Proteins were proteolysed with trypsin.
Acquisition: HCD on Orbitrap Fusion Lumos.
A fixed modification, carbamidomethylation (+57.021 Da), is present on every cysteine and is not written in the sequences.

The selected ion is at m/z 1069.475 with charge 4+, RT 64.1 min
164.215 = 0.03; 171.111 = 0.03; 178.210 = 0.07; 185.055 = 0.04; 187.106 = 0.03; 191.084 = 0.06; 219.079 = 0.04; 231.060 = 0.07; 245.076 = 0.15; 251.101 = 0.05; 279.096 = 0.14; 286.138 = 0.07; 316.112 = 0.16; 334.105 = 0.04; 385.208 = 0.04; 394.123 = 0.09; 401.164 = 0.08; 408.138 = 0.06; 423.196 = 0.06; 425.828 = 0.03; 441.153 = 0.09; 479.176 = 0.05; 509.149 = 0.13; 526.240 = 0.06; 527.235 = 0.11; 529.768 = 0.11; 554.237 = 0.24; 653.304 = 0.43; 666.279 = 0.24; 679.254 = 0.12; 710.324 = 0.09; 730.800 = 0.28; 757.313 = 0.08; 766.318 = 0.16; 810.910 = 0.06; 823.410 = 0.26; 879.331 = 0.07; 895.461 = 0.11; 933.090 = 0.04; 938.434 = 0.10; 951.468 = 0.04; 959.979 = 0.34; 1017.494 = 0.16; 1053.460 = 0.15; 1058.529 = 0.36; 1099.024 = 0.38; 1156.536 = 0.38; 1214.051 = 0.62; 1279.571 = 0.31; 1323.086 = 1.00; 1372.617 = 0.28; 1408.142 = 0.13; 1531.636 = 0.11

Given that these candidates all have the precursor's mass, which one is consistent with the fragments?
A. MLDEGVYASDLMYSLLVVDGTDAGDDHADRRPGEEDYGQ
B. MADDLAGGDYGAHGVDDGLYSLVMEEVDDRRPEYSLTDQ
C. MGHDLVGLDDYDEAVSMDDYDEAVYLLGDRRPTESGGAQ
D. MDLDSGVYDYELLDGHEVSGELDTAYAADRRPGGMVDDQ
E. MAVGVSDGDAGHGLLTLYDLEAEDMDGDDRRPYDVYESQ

(C)

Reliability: firm
Fragment assignments:
1323.09  y24++
1214.05  y22++
653.30  b6
1099.02  y20++
1156.54  y21++
1058.53  y10
959.98  y18++
1279.57  y23++
1372.62  y25++
730.80  b13++
823.41  b8
554.24  b5
666.28  b12++
316.11  internal-DEA
766.32  b14++
1017.49  y19++
245.08  internal-DE
1053.46  b10
279.10  internal-DY
509.15  internal-DDYD
1408.14  y26++
527.24  b10++
895.46  y17++
1531.64  b14
529.77  y10++
938.43  b9
710.32  b7
441.15  b4
394.12  internal-DDY
401.16  internal-GLDD
757.31  b14-H2O++
231.06  internal-DD
286.14  internal-GLD
526.24  a5
191.08  internal-SM-CO
408.14  internal-YDE
423.20  internal-GHDL
251.10  internal-DY-CO
479.18  internal-YDEA
951.47  y18-NH3++
219.08  internal-SM
385.21  internal-DLVG
334.11  internal-SMD
187.11  internal-VS
171.11  internal-GL